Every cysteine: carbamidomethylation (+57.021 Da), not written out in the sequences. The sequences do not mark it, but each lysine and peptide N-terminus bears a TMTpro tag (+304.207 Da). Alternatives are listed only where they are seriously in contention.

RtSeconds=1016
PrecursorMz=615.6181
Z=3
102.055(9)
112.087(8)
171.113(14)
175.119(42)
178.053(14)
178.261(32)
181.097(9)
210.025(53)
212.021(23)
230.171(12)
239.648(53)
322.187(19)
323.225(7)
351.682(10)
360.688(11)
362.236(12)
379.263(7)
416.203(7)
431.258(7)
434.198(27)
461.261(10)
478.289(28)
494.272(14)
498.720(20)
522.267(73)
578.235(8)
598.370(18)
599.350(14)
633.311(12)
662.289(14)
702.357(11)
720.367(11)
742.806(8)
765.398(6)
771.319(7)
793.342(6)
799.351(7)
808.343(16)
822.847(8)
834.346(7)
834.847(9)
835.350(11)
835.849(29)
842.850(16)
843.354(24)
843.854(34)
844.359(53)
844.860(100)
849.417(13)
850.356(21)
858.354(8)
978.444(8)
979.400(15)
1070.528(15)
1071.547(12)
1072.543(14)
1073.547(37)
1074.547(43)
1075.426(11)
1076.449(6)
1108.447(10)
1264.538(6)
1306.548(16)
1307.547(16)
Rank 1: GCPTEEGCGDRFR (0.99)
Mods: only the fixed ones
Molecular formula: C68[13C]7H118N22[15N]2O26S2
Monoisotopic mass: 1843.8266 Da
Explained intensity: 39%
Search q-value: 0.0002
Source protein: Complement component C7 (C7, D3YXF5)
Location: 78-90
Fragment annotation: 522.27 b2, 239.65 y3^2, 175.12 y1, 478.29 y3, 434.20 y7^2, 850.36 y7-NH3, 498.72 y8^2, 322.19 y2, 1307.55 y11-NH3 13C, 1306.55 y11-NH3, 979.40 y8-NH3, 494.27 a2, 662.29 y11^2, 849.42 b5, 362.24 b1, 633.31 y5-NH3, 702.36 b4-H2O, 720.37 b4, 1108.45 y9-NH3, 461.26 y3-NH3, 102.06 Imm-E, 978.44 b6, 112.09 Imm-R-NH3, 793.34 y6-NH3

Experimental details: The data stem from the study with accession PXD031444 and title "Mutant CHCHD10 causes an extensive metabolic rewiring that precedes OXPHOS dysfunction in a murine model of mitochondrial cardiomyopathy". Source species: Mus musculus. Recorded for this sample: material: heart. The peptides come from proteins digested with trypsin. Instrument: Orbitrap Fusion Lumos (fragmentation by HCD).